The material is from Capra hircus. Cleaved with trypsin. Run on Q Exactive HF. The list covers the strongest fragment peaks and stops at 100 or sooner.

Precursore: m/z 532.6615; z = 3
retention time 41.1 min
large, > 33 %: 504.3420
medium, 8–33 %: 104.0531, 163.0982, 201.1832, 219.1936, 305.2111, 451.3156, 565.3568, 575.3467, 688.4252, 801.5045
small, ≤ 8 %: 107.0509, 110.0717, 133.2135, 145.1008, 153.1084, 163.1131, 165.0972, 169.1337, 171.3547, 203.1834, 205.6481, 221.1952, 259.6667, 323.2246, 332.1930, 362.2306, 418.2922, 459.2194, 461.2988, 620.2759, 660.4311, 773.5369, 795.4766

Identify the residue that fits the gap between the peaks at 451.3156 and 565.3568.
A difference of 114.0412 is observed; it matches asparagine (N), residue mass 114.0429.

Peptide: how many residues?
Residue count: 10.

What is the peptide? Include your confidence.
[iTRAQ8plex]-GVGGIIMVNK[iTRAQ8plex]
Confidence in the match: 0.99

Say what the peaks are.
Imm-M = 104.0531, whole tag = 305.2111, b1 = 362.2306, y1 = 451.3156, b2 = 461.2988, y2 = 565.3568, b4 = 575.3467, a5 = 660.4311, b5 = 688.4252, b6 = 801.5045

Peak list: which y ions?
y1 and y2.